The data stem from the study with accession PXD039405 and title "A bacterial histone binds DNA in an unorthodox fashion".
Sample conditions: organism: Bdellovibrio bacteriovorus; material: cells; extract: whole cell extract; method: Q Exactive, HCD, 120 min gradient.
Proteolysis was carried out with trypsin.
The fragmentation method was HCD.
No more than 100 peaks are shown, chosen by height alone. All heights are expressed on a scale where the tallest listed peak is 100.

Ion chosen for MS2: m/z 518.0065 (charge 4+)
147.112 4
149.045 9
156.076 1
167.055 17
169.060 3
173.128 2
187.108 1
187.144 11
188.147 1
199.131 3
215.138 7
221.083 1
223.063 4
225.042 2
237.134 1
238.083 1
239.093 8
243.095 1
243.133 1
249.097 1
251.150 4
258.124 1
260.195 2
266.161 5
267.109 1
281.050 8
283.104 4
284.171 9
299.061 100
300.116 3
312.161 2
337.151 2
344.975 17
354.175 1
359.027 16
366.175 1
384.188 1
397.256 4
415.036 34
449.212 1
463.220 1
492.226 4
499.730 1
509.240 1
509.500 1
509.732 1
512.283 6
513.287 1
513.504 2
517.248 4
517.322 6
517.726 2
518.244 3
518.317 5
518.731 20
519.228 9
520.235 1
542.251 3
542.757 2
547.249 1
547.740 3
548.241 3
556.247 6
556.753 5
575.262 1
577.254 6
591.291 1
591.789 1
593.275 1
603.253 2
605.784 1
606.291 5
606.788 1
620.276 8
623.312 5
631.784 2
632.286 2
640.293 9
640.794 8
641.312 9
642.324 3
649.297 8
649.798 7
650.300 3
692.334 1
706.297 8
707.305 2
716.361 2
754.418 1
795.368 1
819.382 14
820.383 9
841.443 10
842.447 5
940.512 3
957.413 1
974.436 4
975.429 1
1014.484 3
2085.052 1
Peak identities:
- 147.112: y1
- 284.171: y2
- 397.256: y3
- 199.131: y3^2+
- 512.283: y4
- 754.418: y6
- 841.443: y7
- 940.512: y8
- 716.361: y12^2+
- 266.161: y2-H2O
- 623.312: y5-H2O
- 312.161: y5-H2O^2+
- 169.060: b2-H2O
- 283.104: b3-H2O
- 620.276: b6-H2O
- 974.436: b9-H2O
- 556.247: b10-H2O^2+
- 605.784: b11-H2O^2+
- 649.297: b12-H2O^2+
- 513.504: parent-H2O^4+
- 513.287: y4 isotope
- 556.753: b10-H2O^2+ isotope
- 649.798: b12-H2O^2+ isotope
- 650.300: b12-H2O^2+ 2nd isotope
- 842.447: y7 isotope
Plausible peptides:
1) EGNVHTPQEHVSIEDLHK (firm, 99%)
Modified residues: none | Elemental formula: C88H137N27O31 | Monoisotopic mass: 2067.9974 Da | Error: -0.2 ppm | Share of listed intensity explained: 20% | Backbone bonds with an ion: 8 of 17 | Protein: Succinyl-diaminopimelate desuccinylase (B9G79_17645, A0A1Z3NCR9) | Residues: 417-434 | Taxon: Bdellovibrio bacteriovorus | Measured neutral mass: 2067.997 Da | Order not shown by the fragments: E1-T6, P7-H10, I13-E14
Apparently also in the isolation window: TLLEGEESR (2+, m/z 517.26): b2 215.138, y4 520.235, y5 577.254, y6 706.297, y7 819.382